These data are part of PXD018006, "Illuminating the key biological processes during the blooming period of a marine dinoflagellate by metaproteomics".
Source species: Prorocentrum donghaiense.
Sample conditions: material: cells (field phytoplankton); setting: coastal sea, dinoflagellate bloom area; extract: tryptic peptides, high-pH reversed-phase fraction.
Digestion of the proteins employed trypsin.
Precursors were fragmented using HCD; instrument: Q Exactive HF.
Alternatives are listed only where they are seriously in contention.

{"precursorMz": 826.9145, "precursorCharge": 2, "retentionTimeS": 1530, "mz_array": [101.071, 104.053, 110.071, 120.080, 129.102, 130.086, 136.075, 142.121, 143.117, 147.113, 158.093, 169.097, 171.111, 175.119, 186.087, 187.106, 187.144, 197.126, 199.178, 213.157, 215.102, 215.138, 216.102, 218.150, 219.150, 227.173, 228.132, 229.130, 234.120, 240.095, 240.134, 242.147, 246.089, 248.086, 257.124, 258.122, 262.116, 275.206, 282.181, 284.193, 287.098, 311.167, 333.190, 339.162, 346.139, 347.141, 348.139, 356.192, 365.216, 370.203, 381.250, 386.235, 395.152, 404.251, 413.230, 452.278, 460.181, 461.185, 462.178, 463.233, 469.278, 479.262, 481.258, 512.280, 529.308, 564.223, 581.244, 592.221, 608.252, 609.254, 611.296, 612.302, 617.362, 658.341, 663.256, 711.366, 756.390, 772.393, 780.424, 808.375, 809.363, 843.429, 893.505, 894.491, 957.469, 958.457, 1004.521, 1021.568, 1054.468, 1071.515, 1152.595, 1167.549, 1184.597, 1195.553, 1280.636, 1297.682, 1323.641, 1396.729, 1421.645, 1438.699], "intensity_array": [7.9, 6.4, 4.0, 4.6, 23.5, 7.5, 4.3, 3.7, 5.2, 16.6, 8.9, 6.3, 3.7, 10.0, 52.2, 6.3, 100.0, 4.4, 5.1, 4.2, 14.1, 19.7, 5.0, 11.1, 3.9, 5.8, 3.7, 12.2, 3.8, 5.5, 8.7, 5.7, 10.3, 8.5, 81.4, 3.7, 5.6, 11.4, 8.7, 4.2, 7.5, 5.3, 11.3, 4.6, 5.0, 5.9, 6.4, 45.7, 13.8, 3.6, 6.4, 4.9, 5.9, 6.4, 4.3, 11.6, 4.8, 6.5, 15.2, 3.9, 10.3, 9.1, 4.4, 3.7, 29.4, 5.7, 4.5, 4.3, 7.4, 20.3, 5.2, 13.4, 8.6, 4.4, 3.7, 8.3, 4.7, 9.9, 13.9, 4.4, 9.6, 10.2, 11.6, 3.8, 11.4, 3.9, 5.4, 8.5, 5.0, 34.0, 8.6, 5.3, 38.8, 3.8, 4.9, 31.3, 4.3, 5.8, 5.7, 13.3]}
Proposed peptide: TIDGNMQLYNVEKK - 90%
Chemical formula: C71H117N19O24S
Bond coverage: 9 of 13
Explained peaks: 101.07 [imm. Q], 104.05 [imm. M], 129.10 [y1-H2O+], 130.09 [y1-NH3+], 136.08 [imm. Y], 147.11 [y1+], 187.14 [a2+], 197.13 [b2-H2O+], 215.14 [b2+], 275.21 [y2+], 287.10 [internal DGN], 386.24 [y3-H2O+], 404.25 [y3+], 617.36 [y5+], 780.42 [y6+], 893.51 [y7+], 1021.57 [y8+], 1152.60 [y9+], 1438.70 [y12+]